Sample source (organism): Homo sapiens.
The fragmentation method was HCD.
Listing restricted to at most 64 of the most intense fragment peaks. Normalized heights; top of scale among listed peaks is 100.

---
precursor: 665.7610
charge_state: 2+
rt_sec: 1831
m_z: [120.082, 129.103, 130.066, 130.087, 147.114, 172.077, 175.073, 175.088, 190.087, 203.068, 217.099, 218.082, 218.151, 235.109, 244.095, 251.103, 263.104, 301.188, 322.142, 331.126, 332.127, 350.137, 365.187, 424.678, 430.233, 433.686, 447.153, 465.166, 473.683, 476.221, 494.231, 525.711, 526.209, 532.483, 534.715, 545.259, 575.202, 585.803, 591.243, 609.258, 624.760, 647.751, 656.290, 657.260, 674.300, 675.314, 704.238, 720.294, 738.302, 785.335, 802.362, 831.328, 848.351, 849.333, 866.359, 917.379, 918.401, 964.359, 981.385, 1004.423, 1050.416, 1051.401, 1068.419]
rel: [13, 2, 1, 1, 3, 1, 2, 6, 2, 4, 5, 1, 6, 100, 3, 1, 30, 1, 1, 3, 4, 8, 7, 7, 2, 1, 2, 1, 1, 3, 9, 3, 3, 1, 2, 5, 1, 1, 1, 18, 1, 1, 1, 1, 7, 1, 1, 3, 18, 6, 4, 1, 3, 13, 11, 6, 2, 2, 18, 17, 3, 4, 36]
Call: DFSDQEDEM[+15.9949]AK 99%
Mods: oxidation on M9
Calculated monoisotopic mass: 1329.5031 Da
Mass error: +3.3 ppm
Matched intensity: 90%
Order taken from the database: D1-F2
Annotated peaks: {"120.082": "immonium F", "129.103": "y1-18", "130.087": "y1-17", "147.114": "y1", "175.073": "internal SD-28", "203.068": "internal SD", "218.151": "y2", "235.109": "a2", "244.095": "internal DQ", "263.104": "b2", "301.188": "y3-64", "322.142": "a3", "331.126": "internal SDQ", "332.127": "b3-18", "350.137": "b3", "365.187": "y3", "424.678": "y7-18^2", "430.233": "y4-64", "433.686": "y7^2", "447.153": "b4-18", "465.166": "b4", "476.221": "y4-18", "494.231": "y4", "525.711": "y9-18^2", "526.209": "y9-18^2+i", "534.715": "y9^2", "545.259": "y5-64", "591.243": "y5-18", "609.258": "y5", "674.300": "y6-64", "720.294": "y6-18", "738.302": "y6", "802.362": "y7-64", "848.351": "y7-18", "849.333": "y7-17", "866.359": "y7", "964.359": "y8-17", "981.385": "y8", "1004.423": "y9-64", "1050.416": "y9-18", "1051.401": "y9-17", "1068.419": "y9"}